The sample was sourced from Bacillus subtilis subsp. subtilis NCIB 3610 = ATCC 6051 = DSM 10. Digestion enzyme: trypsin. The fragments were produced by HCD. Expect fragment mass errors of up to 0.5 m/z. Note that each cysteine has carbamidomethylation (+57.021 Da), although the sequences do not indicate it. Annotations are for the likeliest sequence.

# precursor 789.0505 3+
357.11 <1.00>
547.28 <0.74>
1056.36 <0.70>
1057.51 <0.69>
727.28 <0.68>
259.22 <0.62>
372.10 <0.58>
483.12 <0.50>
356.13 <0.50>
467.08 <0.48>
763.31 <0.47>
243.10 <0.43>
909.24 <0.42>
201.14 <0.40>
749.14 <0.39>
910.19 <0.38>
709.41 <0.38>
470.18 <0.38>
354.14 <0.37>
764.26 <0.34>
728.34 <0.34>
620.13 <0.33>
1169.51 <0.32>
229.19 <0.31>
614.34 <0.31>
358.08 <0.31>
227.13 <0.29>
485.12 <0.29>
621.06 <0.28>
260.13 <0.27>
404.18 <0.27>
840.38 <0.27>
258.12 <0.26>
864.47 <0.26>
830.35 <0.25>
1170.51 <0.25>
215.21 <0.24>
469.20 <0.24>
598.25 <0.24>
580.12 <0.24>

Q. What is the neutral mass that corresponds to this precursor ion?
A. 2364.130 Da, the result of (m/z minus 1.00728) times 3.

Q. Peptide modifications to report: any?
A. No, none to report.

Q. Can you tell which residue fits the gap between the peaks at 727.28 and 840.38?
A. The interval measures 113.10 and matches leucine or isoleucine (L/I), residue mass 113.08.

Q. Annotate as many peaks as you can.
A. 1056.36 = y8 | 727.28 = b6 | 372.10 = b3 | 763.31 = y12 2+ | 909.24 = y7 | 749.14 = y6 | 728.34 = b6 M+1 | 620.13 = y5 | 1169.51 = y9 | 485.12 = b4 | 404.18 = y3 | 840.38 = b7 | 258.12 = y2-H2O | 864.47 = b14-H2O 2+ | 1170.51 = y9 M+1 | 469.20 = b8 2+ | 598.25 = b5 | 580.12 = b5-H2O

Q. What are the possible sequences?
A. EEILLEIPMQIFCESEQEK [0.99]

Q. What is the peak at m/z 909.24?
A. The signal at m/z 909.24 is annotated y7: the last 7 residues (CESEQEK), charge 1+.

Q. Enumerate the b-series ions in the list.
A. b3, b4, b5, b6, b7 and b8.